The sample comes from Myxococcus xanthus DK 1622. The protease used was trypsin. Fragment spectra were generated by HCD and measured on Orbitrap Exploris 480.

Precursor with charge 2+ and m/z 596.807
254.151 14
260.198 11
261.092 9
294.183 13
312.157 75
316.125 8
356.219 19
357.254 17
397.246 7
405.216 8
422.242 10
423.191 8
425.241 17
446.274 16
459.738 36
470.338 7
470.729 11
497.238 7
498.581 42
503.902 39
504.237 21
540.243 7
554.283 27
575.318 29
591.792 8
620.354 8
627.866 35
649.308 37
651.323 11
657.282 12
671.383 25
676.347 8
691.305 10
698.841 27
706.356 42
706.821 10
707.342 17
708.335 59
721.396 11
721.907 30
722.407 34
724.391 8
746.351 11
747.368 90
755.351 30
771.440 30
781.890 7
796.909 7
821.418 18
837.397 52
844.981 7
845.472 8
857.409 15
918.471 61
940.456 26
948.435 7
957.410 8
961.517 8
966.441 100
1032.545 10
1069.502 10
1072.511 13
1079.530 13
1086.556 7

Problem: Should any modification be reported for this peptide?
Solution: No.

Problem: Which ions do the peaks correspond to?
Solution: 446.274 = y4+, 575.318 = y5+ +E, 706.356 = y6+ +M, 837.397 = y7+ +M, 966.441 = y8+ +E, 1079.530 = y9+ +L, 356.219 = b3+ +LLE, 948.435 = y8-H2O+

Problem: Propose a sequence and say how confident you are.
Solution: LLEMMESLAR, probability 99%

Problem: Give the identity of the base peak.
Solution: That peak, m/z 966.441, is y8+: the last 8 residues (EMMESLAR), charge 1+.

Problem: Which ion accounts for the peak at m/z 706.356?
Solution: The peak at m/z 706.356 belongs to y6+, i.e. the last 6 residues (MESLAR), charge 1+.

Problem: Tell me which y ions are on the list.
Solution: y4, y5, y6, y7, y8 and y9.

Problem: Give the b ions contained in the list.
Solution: b3.